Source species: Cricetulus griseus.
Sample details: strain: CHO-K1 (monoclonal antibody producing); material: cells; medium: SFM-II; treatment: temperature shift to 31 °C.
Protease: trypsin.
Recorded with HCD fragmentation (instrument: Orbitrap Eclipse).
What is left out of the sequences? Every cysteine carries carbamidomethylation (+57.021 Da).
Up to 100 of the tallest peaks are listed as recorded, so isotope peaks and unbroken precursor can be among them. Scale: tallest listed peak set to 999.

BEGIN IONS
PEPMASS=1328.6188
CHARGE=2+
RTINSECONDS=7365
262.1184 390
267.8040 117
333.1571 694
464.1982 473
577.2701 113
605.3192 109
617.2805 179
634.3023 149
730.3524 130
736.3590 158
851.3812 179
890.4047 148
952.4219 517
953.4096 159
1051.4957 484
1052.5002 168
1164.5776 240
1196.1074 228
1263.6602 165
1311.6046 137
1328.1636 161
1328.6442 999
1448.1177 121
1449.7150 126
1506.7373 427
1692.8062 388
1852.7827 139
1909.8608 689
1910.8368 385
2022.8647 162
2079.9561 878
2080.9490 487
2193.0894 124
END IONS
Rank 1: NFAMIGLGCGEGGEVIVTDMDTIEK - near certain
Intensity explained: 71%
Bond coverage: 16 of 24
Protein: Ubiquitin-like modifier-activating enzyme 1 (Uba1, G3IBG3)
Protein's organism: Cricetulus griseus
Observed mass: 2655.223 Da
Fragment assignments: 262.1184 is b2; 333.1571 is b3; 464.1982 is b4; 577.2701 is b5; 605.3192 is y5; 617.2805 is b6-NH3; 634.3023 is b6; 730.3524 is b7-NH3; 736.3590 is y6; 851.3812 is y7; 952.4219 is y8; 1051.4957 is y9; 1052.5002 is y9 isotope; 1164.5776 is y10; 1263.6602 is y11; 1449.7150 is y13; 1506.7373 is y14; 1692.8062 is y16; 1909.8608 is y18; 2079.9561 is y20; 2080.9490 is y20 isotope